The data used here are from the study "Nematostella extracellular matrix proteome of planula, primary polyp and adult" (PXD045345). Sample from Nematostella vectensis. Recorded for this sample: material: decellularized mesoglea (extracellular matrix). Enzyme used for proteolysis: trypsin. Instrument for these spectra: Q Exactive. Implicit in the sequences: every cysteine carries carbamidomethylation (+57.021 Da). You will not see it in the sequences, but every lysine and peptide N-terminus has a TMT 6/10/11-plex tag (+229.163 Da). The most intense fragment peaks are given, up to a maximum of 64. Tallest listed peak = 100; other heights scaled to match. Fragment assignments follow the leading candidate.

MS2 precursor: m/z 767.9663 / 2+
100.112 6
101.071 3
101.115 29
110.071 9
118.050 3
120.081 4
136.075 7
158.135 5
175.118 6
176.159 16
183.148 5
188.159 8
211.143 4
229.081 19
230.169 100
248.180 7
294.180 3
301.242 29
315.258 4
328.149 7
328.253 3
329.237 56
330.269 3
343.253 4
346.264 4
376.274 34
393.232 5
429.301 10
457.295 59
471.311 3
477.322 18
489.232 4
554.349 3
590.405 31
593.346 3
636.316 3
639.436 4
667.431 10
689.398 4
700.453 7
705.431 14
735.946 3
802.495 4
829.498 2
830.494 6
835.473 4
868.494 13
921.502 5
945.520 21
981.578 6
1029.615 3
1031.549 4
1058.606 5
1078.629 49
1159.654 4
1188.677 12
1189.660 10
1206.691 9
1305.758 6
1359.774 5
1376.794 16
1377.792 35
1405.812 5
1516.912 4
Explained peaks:
- y1 +K, 376.27
- y2 +T, 477.32
- y3 +L, 590.41
- y4 +D, 705.43
- y5 +Y, 868.49
- y6 +L, 981.58
- y7 +P, 1078.63
- y8 +Q, 1206.69
- b1 +V, 329.24
- b2 +Q, 457.30
- b3 +P, 554.35
- b4 +L, 667.43
- b5 +Y, 830.49
- b6 +D, 945.52
- b7 +L, 1058.61
- b8 +T, 1159.65
- y8-18, 1188.68
- y8-17, 1189.66
- a1, 301.24
- a2, 429.30
- a4, 639.44
- a5, 802.50
- internal PL-28, 183.15
- internal PL, 211.14
- internal PLYD, 489.23
- imm(Q), 101.07
- imm(Y), 136.08
- intact tag, 230.17
Best candidate: VQPLYDLTK
Match probability: 99%
Modified residues: only the fixed ones; Elemental formula: C66[13C]8H121N13[15N]2O19; Precursor error: +0.5 ppm; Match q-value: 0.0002